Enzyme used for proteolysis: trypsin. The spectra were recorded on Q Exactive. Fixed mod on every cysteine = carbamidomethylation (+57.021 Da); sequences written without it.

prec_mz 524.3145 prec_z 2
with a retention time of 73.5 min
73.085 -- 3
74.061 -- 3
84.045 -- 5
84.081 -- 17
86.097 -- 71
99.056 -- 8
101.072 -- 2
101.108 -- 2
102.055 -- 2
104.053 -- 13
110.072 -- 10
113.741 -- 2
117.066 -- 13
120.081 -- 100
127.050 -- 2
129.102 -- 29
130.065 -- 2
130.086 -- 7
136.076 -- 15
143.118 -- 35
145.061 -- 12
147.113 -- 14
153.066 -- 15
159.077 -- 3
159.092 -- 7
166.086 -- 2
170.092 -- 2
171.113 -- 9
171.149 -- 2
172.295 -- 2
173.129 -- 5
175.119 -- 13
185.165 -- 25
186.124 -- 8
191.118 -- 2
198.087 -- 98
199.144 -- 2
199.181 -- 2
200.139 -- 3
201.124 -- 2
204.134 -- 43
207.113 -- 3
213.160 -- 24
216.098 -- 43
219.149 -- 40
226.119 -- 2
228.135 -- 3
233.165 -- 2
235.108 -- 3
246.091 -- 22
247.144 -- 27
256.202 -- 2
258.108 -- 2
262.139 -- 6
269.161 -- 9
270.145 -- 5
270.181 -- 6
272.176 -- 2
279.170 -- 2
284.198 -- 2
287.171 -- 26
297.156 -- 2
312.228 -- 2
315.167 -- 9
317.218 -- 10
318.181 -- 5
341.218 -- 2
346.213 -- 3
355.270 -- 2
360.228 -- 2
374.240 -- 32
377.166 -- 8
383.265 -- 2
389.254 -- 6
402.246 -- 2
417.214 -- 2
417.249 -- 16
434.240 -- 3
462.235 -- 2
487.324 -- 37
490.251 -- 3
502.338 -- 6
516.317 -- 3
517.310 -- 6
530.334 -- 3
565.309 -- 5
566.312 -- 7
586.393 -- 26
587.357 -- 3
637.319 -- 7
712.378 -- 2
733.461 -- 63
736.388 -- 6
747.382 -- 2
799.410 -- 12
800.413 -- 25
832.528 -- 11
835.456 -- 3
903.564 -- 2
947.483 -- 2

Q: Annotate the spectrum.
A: 147.113: y1 +K; 204.134: y2 +G; 317.218: y3 +I; 374.240: y4 +G; 487.324: y5 +L; 586.393: y6 +V; 733.461: y7 +F; 832.528: y8 +V; 903.564: y9 +A; 145.061: b2 +GS; 216.098: b3 +A; 315.167: b4 +V; 462.235: b5 +F; 129.102: y1-H2O; 130.086: y1-NH3; 186.124: y2-H2O; 127.050: b2-H2O; 198.087: b3-H2O; 297.156: b4-H2O; 117.066: a2; 287.171: a4; 434.240: a5; 143.118: internal-AV-CO; 159.077: internal-SA; 171.113: internal-AV; 185.165: internal-VL-CO; 213.160: internal-VL; 219.149: internal-VF-CO; 228.135: internal-GIG; 247.144: internal-VF; 270.181: internal-VLG; 284.198: internal-LGI; 318.181: internal-AVF; 341.218: internal-LGIG; 346.213: internal-VFV; 360.228: internal-FVL; 383.265: internal-VLGI; 417.249: internal-AVFV; 84.081: Imm-K-NH3; 86.097: Imm-L/I; 101.108: Imm-K; 120.081: Imm-F

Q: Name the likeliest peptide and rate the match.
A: {"GSAVFVLGIGK": "99%"}

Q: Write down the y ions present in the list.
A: y1, y2, y3, y4, y5, y6, y7, y8 and y9.

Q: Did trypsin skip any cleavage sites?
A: None.